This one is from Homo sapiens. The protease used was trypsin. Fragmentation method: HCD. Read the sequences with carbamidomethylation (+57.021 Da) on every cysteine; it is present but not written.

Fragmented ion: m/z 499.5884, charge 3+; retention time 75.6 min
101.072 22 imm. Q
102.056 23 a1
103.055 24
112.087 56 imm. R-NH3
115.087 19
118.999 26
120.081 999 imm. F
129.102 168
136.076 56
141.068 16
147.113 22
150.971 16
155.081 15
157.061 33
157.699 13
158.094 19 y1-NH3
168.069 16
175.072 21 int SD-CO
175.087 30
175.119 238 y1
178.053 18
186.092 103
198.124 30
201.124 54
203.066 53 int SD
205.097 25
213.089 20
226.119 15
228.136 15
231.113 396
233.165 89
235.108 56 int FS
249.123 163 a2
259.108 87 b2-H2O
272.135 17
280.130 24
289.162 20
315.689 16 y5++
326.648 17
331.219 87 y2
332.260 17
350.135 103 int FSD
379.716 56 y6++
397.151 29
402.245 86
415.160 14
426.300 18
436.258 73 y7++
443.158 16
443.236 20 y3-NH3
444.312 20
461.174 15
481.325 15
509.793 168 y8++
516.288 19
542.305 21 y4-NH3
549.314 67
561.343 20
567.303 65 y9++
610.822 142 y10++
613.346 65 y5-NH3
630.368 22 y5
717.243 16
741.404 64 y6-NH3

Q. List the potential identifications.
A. EFSDFIQAVERR (99%)

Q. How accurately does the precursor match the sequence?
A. The error is +1.0 ppm, given a calculated m/z of 499.5879.

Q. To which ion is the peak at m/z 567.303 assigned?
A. The peak at m/z 567.303 is assigned to y9++, which represents the last 9 residues (DFIQAVERR), charge 2+.